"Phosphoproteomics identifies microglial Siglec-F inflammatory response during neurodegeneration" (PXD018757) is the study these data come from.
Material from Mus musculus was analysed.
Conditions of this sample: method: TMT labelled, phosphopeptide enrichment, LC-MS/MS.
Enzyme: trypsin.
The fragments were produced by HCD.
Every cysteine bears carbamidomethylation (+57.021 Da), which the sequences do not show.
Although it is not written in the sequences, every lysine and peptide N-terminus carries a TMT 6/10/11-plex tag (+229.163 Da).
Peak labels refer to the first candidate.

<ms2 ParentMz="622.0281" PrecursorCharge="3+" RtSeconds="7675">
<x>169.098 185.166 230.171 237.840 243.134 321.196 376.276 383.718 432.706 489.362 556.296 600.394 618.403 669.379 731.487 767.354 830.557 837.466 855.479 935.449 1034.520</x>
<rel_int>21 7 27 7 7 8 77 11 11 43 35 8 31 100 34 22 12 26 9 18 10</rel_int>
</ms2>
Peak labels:
  376.28 y1 +K
  489.36 y2 +I
  618.40 y3 +E
  731.49 y4 +I
  830.56 y5 +V
  767.35 b5
  935.45 b7 +PA
  1034.52 b8 +V
  600.39 y3-H2O
  556.30 b4-H3PO4
  669.38 b5-H3PO4
  837.47 b7-H3PO4
  169.10 int. PA
  243.13 int. IE
  230.17 cleaved tag
Candidate sequences:
1. AEGS[Phospho]LPAVVIEIK - 0.99
Mass error: +5.4 ppm
Explained intensity: 90%
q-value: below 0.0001
Protein: Proton-coupled zinc antiporter SLC30A1 (Slc30a1, Q60738)
Residues: 480-492
Precursor neutral mass: 1863.062 Da